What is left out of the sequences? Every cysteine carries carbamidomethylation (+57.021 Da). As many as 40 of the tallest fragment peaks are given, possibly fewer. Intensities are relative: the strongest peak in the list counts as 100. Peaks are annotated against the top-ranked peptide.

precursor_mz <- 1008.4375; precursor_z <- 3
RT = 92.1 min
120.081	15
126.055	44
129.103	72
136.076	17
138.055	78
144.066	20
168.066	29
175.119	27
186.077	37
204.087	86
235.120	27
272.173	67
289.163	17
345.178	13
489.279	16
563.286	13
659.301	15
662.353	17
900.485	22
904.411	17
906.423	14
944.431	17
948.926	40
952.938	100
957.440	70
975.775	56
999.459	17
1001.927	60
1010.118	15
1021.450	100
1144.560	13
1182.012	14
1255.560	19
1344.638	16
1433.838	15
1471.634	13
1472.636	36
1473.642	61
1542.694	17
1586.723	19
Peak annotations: 120.081 immonium F | 175.119 y1 | 235.120 internal-PH | 272.173 y2 | 345.178 b3 | 563.286 b5 | 659.301 y5 | 662.353 b6 | 900.485 y7 | 904.411 y15-H3PO4++ | 906.423 b8 | 952.938 y16-H3PO4++ | 975.775 precursor-H3PO4+++ | 1001.927 y16++ | 1021.450 b9 | 1144.560 y9 | 1182.012 y20-H3PO4++ | 1255.560 b11 | 1344.638 y11 | 1542.694 y13-H3PO4
Peptide matches:
- KTDAFVEDDPHQS[+79.9663]EAEEDLKEEEPR (confidence 95%)
Modified residues: phosphorylation on S13 | Formula: C123H188N33O54P | Calculated mass: 3022.2717 Da | Precursor mass error: +6.3 ppm | Bond coverage: 12 of 24 | Neutral mass: 3022.291 Da | Residues whose order the peaks leave open: K1-D3, A4-F5, E7-D8, P10-H11, Q12-E14, A15-E16, E17-D18, L19-K20

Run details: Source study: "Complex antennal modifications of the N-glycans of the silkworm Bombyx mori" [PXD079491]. Material from Bombyx mori was analysed. The study characterises the N-glycome and N-glycoproteome of the silkworm Bombyx mori larvae and pupae, including virus-susceptible and virus-resistant strains, and finds glucuronylated and phosphorylcholine-modified glycans. The deposited run is a HILIC-enriched tryptic glycopeptide sample used to identify which proteins carry these glycans. Conditions of this sample: extract: HILIC glycopeptide enrichment, trypsin in-solution digest. The digestion used trypsin. The spectra come from Q Exactive HF, and fragmentation was by HCD.